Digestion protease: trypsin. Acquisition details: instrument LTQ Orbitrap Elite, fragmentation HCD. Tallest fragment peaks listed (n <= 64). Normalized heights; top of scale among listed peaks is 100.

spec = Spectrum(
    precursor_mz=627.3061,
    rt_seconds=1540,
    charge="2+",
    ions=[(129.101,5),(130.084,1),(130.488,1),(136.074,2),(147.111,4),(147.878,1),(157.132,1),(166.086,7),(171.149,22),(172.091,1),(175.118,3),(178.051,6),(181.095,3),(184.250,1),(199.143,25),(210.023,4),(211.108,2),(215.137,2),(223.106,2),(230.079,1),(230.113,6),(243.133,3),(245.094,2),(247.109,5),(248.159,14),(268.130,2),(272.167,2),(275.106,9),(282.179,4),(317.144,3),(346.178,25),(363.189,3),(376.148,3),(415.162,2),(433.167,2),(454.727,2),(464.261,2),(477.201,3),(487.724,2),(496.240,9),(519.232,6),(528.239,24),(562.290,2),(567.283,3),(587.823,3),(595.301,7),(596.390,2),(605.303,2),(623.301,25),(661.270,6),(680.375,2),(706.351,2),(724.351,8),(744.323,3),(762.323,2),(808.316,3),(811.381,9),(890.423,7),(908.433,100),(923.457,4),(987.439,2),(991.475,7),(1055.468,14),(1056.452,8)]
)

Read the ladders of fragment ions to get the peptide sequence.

Precursor at m/z 627.3061 and 2+, hence neutral mass 1252.598 Da.

y series, read from the C-terminus, starting from water plus a proton (19.018):
y1 147.111: +128.093 = K
y2 248.159: +101.048 = T
y3 363.189: +115.030 = D
y5 623.301: +260.112 = a gap consistent with L/I + M(+15.99), or P + Y
y6 724.351: +101.050 = T
y7 811.381: +87.030 = S
y8 908.433: +97.052 = P
y9 1055.468: +147.035 = M(+15.99)
Subtracting the last y ion from MH+: 198.14 = tentatively V + V

Starting from a proton (1.007), the b series reads from the N-terminus:
b2 199.143: +198.136 = tentatively V + V
b3 346.178: +147.035 = M(+15.99)

These singly charged ions give only part of the sequence: [198.136]M(+15.99)PST[260.112]DTK.

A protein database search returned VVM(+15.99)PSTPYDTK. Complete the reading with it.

198.136 = VV (calculated 198.137)
260.112 = PY (calculated 260.116)
The whole peptide comes to 1252.601 Da, against 1252.598 measured.

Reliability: high, 99%
Marked peaks: 129.10 y1-18; 130.08 y1-17; 136.07 imm(Y); 147.11 y1; 171.15 a2; 199.14 b2; 245.09 internal M(+15.99)P; 247.11 internal VM(+15.99); 248.16 y2; 282.18 b3-64; 346.18 b3; 363.19 y3; 376.15 internal PYD; 496.24 y9-64(2+); 519.23 y9-18(2+); 528.24 y9(2+); 623.30 y5; 724.35 y6; 811.38 y7; 890.42 y8-18; 908.43 y8; 991.48 y9-64; 1055.47 y9